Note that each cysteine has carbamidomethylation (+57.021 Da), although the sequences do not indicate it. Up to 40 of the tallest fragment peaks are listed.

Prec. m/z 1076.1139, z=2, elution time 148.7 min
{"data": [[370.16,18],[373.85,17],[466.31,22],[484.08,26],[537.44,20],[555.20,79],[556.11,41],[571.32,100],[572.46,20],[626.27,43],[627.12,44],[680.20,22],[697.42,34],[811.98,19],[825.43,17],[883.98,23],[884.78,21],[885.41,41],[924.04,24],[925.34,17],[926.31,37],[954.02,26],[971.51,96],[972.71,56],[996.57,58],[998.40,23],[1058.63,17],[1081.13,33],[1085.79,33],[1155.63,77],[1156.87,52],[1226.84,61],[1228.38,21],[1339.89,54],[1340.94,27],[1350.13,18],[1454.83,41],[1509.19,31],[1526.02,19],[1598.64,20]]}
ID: [Formyl]-LLDNAAADLAAISGQKPLITK
Match confidence: 85%
Lower-ranked matches: none found
Modifications: formylation on the N-terminus | Calculated monoisotopic mass: 2150.1947 Da | Precursor error: +8.6 ppm | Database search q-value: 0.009 | Precursor neutral mass: 2150.213 Da | Stretches of unproven order: L1-D3, A11-I12, S13-K16, P17-K21
Ions assigned: 571.32 -> y5 | 971.51 -> y9 | 555.20 -> b5 | 1155.63 -> y11 | 1226.84 -> y12 | 996.57 -> b10 or y20-H2O^2+ | 1339.89 -> y13 | 626.27 -> b6 | 1454.83 -> y14 | 697.42 -> b7 | 1340.94 -> y13 isotope | 484.08 -> b4 | 680.20 -> b7-NH3 | 466.31 -> b4-H2O | 572.46 -> y5 isotope | 1526.02 -> y15 | 370.16 -> b3 | 825.43 -> y17-H2O^2+ | 925.34 -> b9

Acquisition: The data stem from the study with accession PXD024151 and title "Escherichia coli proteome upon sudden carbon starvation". Organism(s): Escherichia coli. Sample details: material: cells. Cleavage enzyme: trypsin. Which instrument and fragmentation? LTQ Orbitrap Elite and CID. Low-resolution MS/MS; allow 0.5 m/z on fragment masses.